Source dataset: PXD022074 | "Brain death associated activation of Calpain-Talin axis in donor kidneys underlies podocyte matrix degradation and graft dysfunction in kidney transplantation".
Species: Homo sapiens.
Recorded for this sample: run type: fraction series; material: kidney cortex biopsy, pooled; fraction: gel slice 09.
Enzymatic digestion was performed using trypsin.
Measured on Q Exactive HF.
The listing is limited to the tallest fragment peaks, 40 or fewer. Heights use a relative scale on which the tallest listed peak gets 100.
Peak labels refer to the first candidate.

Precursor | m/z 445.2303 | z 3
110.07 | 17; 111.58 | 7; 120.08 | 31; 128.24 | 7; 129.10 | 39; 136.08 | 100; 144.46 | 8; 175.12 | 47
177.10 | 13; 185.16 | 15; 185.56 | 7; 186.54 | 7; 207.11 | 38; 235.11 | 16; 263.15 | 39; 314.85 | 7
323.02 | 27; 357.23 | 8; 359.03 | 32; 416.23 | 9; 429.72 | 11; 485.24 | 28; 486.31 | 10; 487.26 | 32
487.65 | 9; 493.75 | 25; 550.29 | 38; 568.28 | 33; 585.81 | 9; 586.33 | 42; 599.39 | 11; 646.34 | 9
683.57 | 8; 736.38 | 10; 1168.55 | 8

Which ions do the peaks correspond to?
ion	m/z
y1 +R	175.12
y4++ +GHR	263.15
y7++ +FAD	429.72
y8++ +Q	493.75
y9++ +L	550.29
y10++ +A	585.81
b2 +YA	235.11
y8-NH3++	485.24
a2	207.11
imm H	110.07
imm F	120.08
imm Y	136.08

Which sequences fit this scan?
YALQFADGHRR [firm, 99%]